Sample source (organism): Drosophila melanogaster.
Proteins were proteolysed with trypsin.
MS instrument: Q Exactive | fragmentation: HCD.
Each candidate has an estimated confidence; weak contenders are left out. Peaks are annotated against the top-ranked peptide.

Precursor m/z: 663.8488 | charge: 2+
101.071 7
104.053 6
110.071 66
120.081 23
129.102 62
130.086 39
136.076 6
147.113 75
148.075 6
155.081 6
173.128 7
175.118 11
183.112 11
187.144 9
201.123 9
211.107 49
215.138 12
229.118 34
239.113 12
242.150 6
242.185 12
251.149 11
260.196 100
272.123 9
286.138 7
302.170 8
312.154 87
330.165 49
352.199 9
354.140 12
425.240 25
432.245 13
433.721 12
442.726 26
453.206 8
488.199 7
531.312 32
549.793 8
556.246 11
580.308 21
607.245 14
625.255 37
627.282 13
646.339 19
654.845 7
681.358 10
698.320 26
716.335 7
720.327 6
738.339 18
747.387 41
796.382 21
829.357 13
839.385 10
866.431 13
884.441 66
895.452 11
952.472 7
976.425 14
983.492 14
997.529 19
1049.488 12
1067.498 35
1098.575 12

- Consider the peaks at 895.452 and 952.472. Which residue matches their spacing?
  The spacing of 57.020 matches glycine (G), whose residue mass is 57.021.

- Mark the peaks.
  147.113 (y1), 260.196 (y2), 432.245 (y4), 531.312 (y5), 646.339 (y6), 747.387 (y7), 884.441 (y8), 442.726 (y8^2), 997.529 (y9), 1098.575 (y10), 549.793 (y10^2), 229.118 (b2), 330.165 (b3), 580.308 (b5), 681.358 (b6), 796.382 (b7), 895.452 (b8), 952.472 (b9), 1067.498 (b10), 129.102 (y1-H2O), 130.086 (y1-NH3), 242.185 (y2-H2O), 866.431 (y8-H2O), 433.721 (y8-H2O^2), 211.107 (b2-H2O), 312.154 (b3-H2O), 425.240 (b4-H2O), 1049.488 (b10-H2O), 201.123 (a2), 302.170 (a3), 654.845 (p-H2O^2), 187.144 (int(TL-CO)), 215.138 (int(TL)), 239.113 (int(HT)), 251.149 (int(LH)), 272.123 (int(DVG)), 286.138 (int(GDL)), 352.199 (int(TLH)), 354.140 (int(HTD)), 453.206 (int(HTDV)), 110.071 (immonium H)

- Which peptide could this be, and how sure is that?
  [Acetyl]-SVTLHTDVGDLK
Reliability: 99%